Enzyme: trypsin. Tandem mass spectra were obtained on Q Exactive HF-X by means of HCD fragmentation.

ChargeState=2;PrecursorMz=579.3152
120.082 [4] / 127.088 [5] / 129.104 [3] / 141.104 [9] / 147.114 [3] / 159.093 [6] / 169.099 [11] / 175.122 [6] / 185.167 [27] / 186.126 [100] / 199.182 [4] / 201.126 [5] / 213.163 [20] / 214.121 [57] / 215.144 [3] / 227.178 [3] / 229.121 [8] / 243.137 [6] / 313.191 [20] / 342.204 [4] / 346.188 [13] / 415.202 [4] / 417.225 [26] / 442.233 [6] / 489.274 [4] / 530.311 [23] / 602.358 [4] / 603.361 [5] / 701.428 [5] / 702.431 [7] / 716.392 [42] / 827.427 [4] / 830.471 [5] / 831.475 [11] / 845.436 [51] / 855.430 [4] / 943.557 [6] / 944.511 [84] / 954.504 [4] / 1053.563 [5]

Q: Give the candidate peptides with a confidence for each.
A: {"NVVEWLAGNR": "almost certain, 99%"}

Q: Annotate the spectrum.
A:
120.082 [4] ? / 127.088 [5] ? / 129.104 [3] ? / 141.104 [9] ? / 147.114 [3] ? / 159.093 [6] immonium W / 169.099 [11] ? / 175.122 [6] y1 / 185.167 [27] ? / 186.126 [100] a2 / 199.182 [4] ? / 201.126 [5] int(VE-CO) / 213.163 [20] ? / 214.121 [57] b2 / 215.144 [3] ? / 227.178 [3] ? / 229.121 [8] int(VE) / 243.137 [6] ? / 313.191 [20] b3 / 342.204 [4] ? / 346.188 [13] y3 / 415.202 [4] int(VEW) / 417.225 [26] y4 / 442.233 [6] b4 / 489.274 [4] ? / 530.311 [23] y5 / 602.358 [4] ? / 603.361 [5] ? / 701.428 [5] ? / 702.431 [7] ? / 716.392 [42] y6 / 827.427 [4] y7-H2O / 830.471 [5] ? / 831.475 [11] ? / 845.436 [51] y7 / 855.430 [4] ? / 943.557 [6] ? / 944.511 [84] y8 / 954.504 [4] ? / 1053.563 [5] ?
Probable second peptide in the scan: VLLEVIQVDK/2 at m/z 578.36, with y1 147.114, b2 213.163, y4 489.274, y5 602.358, y6 701.428, y7 830.471, y8 943.557